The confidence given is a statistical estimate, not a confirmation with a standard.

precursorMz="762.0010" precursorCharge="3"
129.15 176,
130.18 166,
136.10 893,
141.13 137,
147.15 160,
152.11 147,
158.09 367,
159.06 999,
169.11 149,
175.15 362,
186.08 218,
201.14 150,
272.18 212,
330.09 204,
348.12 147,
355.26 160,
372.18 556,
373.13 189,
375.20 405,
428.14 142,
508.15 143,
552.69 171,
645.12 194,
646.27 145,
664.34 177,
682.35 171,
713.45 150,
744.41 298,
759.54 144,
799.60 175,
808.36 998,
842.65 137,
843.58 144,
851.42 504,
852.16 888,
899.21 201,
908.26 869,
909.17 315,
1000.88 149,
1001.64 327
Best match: not identified
Observed mass: 2282.981 Da

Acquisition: The sample material stems from Mus musculus. Spectra from Orbitrap Fusion Lumos. Fragment m/z values are accurate only to about 0.5.